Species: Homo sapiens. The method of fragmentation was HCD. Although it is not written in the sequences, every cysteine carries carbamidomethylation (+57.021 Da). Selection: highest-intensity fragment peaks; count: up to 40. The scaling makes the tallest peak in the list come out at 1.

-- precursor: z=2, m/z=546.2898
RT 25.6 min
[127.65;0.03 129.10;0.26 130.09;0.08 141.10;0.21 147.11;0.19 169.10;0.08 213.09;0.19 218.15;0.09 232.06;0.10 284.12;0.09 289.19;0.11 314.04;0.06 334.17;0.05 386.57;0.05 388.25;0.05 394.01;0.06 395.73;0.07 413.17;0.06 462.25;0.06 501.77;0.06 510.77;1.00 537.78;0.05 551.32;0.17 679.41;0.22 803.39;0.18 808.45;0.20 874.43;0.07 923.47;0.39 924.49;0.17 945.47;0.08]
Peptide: APDEKYVAAK
Est. probability: 99%
Modified residues: none
Chemical formula: C49H78N12O16
Protein match: Prolyl endopeptidase-like (PREPL, Q4J6C6)
Residues: 164-173
Species: Homo sapiens
Measured neutral mass: 1090.565 Da
Fragment matches: 129.10 is y1-18; 130.09 is y1-17; 141.10 is a2; 147.11 is y1; 169.10 is b2; 213.09 is internal PD; 218.15 is y2; 284.12 is b3; 289.19 is y3; 388.25 is y4; 395.73 is y7-18^2; 413.17 is b4; 462.25 is y8^2; 501.77 is y9-18^2; 510.77 is y9^2; 551.32 is y5; 679.41 is y6; 803.39 is b7; 808.45 is y7; 874.43 is b8; 923.47 is y8; 945.47 is b9